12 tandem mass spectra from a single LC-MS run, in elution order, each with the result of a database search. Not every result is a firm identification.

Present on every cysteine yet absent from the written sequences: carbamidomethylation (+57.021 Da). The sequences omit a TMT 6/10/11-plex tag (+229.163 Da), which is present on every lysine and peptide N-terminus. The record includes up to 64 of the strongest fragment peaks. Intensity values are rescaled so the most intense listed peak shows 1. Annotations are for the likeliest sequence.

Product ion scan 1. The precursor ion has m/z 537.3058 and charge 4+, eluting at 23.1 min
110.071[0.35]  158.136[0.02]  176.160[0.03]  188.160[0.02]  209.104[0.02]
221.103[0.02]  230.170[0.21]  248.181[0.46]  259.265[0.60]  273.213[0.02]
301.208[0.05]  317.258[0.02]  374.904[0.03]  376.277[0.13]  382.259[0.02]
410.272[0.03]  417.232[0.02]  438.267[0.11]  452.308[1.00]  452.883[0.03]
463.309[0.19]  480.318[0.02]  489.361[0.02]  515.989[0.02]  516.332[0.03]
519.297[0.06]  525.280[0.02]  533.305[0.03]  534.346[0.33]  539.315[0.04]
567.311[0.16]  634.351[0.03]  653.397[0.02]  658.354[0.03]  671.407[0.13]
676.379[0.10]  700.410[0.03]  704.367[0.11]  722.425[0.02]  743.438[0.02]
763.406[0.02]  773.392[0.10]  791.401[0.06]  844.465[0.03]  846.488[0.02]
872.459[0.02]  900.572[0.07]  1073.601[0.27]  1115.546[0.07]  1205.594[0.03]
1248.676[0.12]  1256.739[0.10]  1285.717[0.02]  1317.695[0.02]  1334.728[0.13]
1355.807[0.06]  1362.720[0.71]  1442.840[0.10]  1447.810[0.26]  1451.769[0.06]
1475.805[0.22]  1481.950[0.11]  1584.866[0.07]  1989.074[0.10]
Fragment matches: no assignments
Rank 1: no reliable match

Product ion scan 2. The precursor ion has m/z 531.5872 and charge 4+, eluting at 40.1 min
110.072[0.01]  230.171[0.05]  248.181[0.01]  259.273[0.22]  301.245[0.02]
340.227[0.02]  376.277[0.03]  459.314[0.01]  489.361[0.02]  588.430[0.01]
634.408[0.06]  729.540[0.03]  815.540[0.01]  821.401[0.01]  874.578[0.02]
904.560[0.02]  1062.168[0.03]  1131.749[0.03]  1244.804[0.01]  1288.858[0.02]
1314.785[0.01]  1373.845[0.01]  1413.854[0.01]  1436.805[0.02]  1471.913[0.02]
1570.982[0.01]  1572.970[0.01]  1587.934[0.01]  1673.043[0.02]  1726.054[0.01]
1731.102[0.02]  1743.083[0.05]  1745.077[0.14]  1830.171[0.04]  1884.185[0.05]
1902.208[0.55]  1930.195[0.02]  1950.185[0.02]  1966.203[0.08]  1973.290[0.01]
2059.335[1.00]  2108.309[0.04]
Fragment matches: y(1) +K 376.277 | y(2) +L 489.361 | y(3) +V 588.430 | b(3) +VKE 815.540 | y(7)-CH4SO 1244.804 | y(8)-CH4SO 1373.845 | y(9)-CH4SO 1731.102 | b(7)-CH4SO 1471.913 | b(8)-CH4SO 1570.982 | a(1) 301.245 | precursor++ 1062.168 | intact tag 230.171
Rank 1: VKESM[+15.9949]KEVLK 60%

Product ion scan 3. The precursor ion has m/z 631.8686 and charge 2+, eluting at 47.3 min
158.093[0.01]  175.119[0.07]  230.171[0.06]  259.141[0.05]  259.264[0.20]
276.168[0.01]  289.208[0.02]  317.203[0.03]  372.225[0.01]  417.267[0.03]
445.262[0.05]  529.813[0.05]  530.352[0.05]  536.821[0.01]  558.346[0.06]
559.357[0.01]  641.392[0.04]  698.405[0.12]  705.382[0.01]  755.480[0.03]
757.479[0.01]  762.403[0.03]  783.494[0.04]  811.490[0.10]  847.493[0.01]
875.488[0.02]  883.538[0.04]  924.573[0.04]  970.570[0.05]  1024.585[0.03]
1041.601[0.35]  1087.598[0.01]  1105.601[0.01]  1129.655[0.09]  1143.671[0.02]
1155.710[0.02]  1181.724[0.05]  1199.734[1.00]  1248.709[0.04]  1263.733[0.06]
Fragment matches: no assignments
Rank 1: unidentified

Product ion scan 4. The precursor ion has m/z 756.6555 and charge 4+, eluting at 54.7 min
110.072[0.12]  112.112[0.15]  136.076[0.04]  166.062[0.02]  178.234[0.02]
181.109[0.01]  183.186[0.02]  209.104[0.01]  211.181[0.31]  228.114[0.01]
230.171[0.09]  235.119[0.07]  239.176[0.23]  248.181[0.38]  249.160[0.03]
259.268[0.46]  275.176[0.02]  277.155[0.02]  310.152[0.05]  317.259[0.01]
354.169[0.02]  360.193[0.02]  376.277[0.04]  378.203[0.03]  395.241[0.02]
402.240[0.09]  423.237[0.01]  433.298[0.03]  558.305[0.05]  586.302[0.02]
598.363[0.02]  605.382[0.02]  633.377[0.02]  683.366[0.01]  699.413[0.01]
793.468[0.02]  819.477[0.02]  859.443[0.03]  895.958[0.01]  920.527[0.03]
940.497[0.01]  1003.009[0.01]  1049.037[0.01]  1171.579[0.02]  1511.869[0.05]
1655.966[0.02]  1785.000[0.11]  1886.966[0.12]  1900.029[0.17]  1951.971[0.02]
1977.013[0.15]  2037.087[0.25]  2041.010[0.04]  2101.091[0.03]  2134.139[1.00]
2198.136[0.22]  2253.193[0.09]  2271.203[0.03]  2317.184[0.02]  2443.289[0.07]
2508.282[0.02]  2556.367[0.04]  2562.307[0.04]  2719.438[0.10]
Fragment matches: no assignments
Rank 1: no peptide assigned

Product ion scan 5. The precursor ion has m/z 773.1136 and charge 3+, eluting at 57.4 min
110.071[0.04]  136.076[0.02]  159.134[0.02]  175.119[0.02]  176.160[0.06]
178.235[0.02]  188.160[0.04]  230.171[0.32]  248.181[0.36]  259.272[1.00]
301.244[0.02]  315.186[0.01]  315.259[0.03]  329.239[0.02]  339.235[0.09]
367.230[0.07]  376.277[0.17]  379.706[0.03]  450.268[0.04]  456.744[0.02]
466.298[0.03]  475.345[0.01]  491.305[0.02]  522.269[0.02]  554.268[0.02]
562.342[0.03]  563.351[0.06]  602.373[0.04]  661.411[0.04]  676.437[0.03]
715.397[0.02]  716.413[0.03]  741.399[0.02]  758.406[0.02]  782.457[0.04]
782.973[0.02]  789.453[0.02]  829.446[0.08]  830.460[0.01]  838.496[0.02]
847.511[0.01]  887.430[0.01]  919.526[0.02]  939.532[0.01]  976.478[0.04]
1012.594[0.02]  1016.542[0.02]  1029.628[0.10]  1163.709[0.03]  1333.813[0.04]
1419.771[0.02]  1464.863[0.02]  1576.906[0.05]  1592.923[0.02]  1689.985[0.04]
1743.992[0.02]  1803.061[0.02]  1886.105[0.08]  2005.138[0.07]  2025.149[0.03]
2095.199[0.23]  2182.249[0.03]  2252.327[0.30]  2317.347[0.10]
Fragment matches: no assignments
Rank 1: no confident match

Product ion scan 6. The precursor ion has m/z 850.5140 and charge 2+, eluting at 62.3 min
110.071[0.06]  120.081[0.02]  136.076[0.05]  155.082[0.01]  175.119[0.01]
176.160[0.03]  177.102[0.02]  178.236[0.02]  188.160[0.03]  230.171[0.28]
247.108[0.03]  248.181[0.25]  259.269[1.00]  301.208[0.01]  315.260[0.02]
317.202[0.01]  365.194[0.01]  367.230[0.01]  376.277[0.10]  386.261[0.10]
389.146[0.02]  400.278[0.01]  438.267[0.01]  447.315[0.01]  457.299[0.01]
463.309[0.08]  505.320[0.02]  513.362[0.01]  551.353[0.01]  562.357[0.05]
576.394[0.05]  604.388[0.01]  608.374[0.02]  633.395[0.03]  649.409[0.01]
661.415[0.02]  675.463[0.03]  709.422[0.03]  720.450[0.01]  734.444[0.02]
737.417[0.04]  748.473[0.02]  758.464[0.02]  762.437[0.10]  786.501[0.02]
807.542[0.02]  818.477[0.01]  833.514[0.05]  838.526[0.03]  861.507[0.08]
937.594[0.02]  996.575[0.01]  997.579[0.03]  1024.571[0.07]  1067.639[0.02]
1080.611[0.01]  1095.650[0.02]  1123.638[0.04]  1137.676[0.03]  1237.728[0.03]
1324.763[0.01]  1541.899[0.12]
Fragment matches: no assignments
Rank 1: unidentified

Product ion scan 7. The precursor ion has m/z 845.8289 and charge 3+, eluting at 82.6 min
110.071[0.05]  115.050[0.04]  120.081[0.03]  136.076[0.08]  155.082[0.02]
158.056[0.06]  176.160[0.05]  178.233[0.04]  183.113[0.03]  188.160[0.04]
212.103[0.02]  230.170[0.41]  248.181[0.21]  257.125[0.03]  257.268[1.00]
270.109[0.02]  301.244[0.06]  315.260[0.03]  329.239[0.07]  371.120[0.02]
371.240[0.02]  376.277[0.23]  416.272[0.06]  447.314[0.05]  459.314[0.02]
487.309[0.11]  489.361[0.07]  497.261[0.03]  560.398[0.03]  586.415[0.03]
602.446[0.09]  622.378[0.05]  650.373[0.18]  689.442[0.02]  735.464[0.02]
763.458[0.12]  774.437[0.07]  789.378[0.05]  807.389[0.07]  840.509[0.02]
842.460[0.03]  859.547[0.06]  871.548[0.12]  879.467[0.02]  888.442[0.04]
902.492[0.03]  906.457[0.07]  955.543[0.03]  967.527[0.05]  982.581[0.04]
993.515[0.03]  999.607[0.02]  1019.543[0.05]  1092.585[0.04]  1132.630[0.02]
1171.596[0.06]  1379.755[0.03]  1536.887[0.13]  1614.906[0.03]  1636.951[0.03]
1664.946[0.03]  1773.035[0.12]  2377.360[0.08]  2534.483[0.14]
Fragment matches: y(1) +K 376.277 | y(2) +I 489.361 | y(3) +L 602.446 | y(6) +PGD 871.548 | y(7) +Q 999.607 | y(12) 1773.035 | b(1) +V 329.239 | b(2) +S 416.272 | b(3) +A 487.309 | b(4) +Y 650.373 | b(5) +L 763.458 | b(10) 1536.887 | b(11) +Q 1664.946 | b(14)++ +PGD 967.527 | y(7)-NH3 982.581 | a(1) 301.244 | a(3) 459.314 | a(4) 622.378 | a(5) 735.464 | a(11) 1636.951 | int(PGD) 270.109 | int(PGFKD) 774.437 | int(PGFKDQ) 902.492 | imm F 120.081 | imm Y 136.076 | intact tag 230.170
Rank 1: VSAYLPGFKDQPGDLIK 99%
Mods: only the fixed ones
Theoretical neutral mass: 2534.4717 Da
Error: -2.7 ppm
Protein match: N-acetylmuramyl-L-alanine amidase (amiE, O05213)
Protein's organism: Bacillus subtilis
Likely interfering peptide: M[+15.9949]TNNTVLITGGSAGIGLELAK (3+, m/z 845.48): y(2) 447.314 | y(3) 560.398 | y(4) 689.442 | b(5) 807.389 | y(6) 859.547 | b(6) 906.457 | b(7) 1019.543 | b(8) 1132.630

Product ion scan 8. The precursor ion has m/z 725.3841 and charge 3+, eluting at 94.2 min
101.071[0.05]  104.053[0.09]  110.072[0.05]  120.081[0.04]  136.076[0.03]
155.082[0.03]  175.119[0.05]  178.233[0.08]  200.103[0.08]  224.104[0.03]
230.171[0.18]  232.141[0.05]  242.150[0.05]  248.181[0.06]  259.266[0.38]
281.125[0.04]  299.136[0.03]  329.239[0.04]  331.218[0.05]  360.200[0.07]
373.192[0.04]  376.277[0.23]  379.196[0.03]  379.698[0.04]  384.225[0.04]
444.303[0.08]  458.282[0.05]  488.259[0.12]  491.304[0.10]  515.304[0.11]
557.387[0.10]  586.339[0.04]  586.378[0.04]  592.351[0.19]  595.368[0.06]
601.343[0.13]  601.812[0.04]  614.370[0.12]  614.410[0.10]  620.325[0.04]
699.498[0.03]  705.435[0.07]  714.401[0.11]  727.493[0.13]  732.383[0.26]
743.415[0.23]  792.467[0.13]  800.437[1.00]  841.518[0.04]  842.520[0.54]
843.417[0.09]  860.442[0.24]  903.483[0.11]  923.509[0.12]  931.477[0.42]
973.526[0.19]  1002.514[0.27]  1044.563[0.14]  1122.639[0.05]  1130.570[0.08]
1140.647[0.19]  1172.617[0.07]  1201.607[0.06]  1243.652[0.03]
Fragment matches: y(1) +R 175.119 | y(2) +G 232.141 | y(3) +Q 360.200 | y(4) +Q 488.259 | y(5) +I 601.343 | y(6) +M 732.383 | y(7) +Q 860.442 | y(8) +L 973.526 | y(9) +A 1044.563 | y(10) +Q 1172.617 | y(11) +A 1243.652 | b(1) +V 329.239 | b(2) +E 458.282 | b(3) +G 515.304 | b(4) +V 614.370 | b(5) +E 743.415 | b(6) +G 800.437 | b(7) +M 931.477 | b(8) +A 1002.514 | b(9) +Q 1130.570 | b(10) +A 1201.607 | y(7)-NH3 843.417 | a(4) 586.378 | a(7) 903.483 | int(AQ) 200.103 | int(LQ) 242.150 | int(LQM) 373.192 | int(AQAL) 384.225 | imm Q 101.071 | imm M 104.053 | intact tag 230.171
Rank 1: VEGVEGMAQALQMIQQGR 90%
Mods: only the fixed ones
Theoretical neutral mass: 2173.1186 Da
Error: +5.4 ppm
Protein match: L-cystine-binding protein TcyA (tcyA, P42199)
Protein's organism: Bacillus subtilis
Likely interfering peptide: TIIGIDPGSGIMSLTDK (3+, m/z 726.08): y(1) 376.277 | b(2) 444.303 | y(2) 491.304 | b(3) 557.387 | y(3) 592.351 | b(4) 614.410 | y(4) 705.435 | b(5) 727.493 | y(5) 792.467 | b(6) 842.520 | y(6) 923.509 | b(10) 1140.647

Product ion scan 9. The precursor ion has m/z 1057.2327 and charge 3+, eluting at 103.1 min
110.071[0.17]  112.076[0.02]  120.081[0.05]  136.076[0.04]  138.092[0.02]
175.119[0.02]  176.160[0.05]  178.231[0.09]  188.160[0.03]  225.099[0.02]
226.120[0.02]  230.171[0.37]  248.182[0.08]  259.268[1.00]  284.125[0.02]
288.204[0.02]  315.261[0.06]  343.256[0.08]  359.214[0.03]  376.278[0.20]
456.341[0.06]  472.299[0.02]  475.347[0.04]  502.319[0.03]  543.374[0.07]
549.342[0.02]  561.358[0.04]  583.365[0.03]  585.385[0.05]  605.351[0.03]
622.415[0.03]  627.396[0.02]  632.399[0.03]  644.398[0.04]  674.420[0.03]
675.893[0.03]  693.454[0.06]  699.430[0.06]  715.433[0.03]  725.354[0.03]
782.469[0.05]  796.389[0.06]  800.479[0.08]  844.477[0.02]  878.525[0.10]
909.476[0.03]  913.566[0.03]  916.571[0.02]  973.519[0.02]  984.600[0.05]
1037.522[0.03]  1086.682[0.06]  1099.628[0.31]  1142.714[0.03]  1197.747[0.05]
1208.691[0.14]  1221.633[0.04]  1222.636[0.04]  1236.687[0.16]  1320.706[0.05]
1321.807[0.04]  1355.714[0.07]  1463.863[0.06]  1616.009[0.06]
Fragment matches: no assignments
Rank 1: no confident match

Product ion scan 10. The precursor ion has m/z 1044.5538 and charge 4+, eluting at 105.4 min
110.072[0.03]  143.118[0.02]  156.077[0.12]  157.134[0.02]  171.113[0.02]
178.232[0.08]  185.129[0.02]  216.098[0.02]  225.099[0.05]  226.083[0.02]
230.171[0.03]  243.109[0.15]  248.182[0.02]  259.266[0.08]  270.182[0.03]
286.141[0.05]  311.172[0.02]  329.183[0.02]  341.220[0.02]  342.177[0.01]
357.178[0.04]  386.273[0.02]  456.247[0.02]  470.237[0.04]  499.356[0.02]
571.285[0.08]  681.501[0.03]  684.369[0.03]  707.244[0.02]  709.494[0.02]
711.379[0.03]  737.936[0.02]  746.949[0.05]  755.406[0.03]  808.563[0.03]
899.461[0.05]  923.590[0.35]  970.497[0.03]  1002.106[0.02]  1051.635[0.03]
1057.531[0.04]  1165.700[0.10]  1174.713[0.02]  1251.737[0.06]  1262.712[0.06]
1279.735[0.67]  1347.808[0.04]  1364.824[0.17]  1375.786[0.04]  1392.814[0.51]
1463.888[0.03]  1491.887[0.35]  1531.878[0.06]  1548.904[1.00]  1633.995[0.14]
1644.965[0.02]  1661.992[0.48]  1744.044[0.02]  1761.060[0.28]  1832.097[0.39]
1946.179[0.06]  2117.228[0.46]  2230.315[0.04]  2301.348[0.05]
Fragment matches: no assignments
Rank 1: no peptide assigned

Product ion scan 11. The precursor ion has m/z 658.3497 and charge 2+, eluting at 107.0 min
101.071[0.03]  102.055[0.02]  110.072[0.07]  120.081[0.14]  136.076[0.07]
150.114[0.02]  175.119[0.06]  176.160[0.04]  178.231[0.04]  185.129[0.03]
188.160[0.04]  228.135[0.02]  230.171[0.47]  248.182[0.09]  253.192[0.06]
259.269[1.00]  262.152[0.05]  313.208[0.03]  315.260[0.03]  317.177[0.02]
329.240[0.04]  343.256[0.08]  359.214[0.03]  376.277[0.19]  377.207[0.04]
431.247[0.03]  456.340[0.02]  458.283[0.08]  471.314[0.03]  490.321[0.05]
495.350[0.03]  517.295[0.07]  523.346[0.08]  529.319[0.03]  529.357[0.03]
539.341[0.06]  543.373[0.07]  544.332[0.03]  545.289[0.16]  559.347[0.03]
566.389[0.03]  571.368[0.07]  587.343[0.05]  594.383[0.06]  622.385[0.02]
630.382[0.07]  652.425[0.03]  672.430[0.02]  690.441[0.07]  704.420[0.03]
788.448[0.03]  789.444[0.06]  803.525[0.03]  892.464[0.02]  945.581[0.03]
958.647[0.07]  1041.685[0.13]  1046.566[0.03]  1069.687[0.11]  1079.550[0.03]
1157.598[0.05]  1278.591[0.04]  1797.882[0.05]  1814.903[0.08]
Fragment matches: no assignments
Rank 1: none found

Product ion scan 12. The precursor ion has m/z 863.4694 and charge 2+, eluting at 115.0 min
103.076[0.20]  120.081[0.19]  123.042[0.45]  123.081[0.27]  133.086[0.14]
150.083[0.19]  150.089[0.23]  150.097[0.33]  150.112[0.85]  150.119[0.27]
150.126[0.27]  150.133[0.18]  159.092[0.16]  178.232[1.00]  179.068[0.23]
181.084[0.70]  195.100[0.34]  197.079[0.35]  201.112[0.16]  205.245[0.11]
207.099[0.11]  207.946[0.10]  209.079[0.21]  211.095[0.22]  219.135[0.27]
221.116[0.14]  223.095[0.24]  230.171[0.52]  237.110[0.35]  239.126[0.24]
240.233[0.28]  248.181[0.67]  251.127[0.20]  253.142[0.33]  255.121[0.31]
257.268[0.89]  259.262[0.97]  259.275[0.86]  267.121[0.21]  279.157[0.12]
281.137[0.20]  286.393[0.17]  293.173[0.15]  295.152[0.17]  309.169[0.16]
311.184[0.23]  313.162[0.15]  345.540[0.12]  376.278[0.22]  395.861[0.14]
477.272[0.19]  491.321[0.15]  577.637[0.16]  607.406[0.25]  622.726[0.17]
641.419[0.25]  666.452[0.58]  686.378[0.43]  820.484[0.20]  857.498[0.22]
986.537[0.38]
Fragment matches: no assignments
Rank 1: unidentified

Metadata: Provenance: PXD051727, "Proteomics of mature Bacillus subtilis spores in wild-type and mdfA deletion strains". Origin (species): Bacillus subtilis PY79. The protease here was trypsin. Mass spectrometer used: Orbitrap Fusion.